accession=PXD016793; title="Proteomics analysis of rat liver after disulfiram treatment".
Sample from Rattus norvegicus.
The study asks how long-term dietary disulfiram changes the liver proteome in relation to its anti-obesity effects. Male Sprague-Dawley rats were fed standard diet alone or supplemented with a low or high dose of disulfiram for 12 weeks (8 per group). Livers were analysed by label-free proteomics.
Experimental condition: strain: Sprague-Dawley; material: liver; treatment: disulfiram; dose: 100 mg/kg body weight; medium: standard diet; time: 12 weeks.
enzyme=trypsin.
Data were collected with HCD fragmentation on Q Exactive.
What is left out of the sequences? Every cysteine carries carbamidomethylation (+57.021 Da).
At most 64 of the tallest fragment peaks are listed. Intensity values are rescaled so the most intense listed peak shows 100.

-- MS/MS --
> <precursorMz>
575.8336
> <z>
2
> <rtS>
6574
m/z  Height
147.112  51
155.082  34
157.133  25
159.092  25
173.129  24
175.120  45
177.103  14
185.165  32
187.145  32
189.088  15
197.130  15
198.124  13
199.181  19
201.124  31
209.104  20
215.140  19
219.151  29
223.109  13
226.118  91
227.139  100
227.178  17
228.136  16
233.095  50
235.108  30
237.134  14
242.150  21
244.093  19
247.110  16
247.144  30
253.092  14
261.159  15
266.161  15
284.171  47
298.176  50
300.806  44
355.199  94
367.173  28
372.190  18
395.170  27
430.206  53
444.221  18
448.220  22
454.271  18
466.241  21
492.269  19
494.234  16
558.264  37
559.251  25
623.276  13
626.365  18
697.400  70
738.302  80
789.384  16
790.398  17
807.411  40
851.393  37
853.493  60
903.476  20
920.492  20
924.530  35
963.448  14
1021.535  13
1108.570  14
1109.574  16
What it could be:
1) [+27.9949]-VVAGVASALAHK - 0.85
Formula: C51H87N15O15; Precursor error: +1.8 ppm; Explained intensity: 30%; Backbone bonds with an ion: 7 of 11; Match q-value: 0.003; Measured neutral mass: 1149.653 Da; Order not shown by the fragments: V1-V2, S7-A10
What each peak is:
- 227.139: b2
- 355.199: b4
- 697.400: y7
- 853.493: y9
- 147.112: y1
- 298.176: b3
- 284.171: y2
- 924.530: y10
- 454.271: b5
- 626.365: y6
- 228.136: internal VAG
- 266.161: y2-H2O